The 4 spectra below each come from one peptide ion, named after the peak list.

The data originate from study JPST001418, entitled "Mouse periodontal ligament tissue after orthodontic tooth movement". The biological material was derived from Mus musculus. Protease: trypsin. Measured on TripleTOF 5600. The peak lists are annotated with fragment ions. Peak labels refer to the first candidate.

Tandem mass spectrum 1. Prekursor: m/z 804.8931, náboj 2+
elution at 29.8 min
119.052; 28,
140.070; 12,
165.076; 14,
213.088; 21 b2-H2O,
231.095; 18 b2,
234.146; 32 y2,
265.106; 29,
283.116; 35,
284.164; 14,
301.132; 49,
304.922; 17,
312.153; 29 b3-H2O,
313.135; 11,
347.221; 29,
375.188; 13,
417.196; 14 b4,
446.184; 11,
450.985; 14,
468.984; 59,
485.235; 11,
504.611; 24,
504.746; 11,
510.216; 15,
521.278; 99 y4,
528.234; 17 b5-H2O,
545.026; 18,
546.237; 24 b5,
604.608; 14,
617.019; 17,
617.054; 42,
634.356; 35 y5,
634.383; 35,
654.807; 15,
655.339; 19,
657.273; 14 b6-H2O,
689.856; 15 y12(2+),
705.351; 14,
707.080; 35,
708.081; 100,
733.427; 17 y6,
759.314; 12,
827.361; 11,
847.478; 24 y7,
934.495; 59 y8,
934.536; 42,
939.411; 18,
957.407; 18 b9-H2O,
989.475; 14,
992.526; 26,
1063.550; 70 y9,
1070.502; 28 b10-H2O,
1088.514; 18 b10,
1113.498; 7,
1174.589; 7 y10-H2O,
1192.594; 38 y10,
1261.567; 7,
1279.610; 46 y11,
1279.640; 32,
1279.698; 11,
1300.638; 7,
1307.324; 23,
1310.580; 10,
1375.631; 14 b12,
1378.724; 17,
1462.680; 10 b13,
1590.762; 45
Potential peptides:
1. ETVSEESNVLC[+71.0371]LSK: 90%

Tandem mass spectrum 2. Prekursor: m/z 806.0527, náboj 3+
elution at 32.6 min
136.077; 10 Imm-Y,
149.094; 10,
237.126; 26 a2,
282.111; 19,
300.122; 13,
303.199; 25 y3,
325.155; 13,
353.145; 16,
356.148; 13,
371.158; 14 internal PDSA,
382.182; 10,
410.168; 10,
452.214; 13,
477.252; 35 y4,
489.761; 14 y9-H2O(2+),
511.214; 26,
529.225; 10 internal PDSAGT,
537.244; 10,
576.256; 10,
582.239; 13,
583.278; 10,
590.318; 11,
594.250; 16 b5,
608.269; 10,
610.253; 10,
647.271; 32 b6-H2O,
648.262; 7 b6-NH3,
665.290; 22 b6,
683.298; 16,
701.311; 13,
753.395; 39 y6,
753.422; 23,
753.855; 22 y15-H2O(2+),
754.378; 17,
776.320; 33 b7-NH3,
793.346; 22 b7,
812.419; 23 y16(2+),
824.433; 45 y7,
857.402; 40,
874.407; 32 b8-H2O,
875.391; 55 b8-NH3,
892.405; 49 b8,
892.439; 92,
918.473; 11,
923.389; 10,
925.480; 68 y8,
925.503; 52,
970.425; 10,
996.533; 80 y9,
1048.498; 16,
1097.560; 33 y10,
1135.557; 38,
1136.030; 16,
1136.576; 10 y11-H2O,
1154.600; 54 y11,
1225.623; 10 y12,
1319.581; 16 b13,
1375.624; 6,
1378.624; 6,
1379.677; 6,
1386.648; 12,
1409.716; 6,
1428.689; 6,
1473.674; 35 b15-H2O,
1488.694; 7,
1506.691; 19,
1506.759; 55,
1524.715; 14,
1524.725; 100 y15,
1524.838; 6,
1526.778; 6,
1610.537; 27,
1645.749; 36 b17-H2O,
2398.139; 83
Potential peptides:
1. TYNTNAQVPDSAGTATAYLC[+71.0371]GVK: 90%

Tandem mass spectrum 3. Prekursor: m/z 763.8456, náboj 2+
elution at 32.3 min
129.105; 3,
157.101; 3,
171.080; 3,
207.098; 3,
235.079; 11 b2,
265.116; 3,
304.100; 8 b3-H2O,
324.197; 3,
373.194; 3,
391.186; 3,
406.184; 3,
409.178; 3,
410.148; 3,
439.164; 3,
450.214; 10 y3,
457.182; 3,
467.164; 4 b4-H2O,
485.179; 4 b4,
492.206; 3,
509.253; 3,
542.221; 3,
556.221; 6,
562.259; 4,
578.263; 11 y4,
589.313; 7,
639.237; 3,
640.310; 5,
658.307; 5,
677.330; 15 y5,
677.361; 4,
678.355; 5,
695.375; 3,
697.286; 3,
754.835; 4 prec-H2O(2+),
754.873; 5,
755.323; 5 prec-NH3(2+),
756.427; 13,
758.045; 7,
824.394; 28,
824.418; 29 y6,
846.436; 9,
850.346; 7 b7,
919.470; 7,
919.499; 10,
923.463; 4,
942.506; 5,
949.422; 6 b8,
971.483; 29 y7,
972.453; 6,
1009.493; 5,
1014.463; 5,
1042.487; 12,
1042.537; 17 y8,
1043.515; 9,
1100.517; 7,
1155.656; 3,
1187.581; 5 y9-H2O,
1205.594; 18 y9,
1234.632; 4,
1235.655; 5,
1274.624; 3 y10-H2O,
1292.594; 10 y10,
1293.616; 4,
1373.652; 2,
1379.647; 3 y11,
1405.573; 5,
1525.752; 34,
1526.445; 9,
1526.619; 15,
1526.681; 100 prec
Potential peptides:
1. M[+15.9949]SSYAFFVQTC[+71.0371]R: 90%

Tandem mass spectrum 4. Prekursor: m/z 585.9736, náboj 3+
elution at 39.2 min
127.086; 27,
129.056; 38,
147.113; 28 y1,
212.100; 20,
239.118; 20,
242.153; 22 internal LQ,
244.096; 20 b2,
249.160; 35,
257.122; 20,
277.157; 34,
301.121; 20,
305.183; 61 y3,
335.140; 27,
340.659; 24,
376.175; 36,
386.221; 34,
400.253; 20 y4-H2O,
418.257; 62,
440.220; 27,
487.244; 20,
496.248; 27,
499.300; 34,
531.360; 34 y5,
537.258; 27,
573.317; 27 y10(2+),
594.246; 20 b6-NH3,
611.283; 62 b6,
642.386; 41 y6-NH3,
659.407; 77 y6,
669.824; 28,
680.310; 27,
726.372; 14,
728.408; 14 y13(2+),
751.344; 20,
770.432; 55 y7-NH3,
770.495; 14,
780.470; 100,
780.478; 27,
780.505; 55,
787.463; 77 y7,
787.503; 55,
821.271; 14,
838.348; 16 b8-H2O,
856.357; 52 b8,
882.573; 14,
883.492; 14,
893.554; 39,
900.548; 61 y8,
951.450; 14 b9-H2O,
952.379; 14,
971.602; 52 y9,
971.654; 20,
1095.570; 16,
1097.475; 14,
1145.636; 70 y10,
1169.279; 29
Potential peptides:
1. DQGPNVC[+71.0371]ALQQILGTK: 90%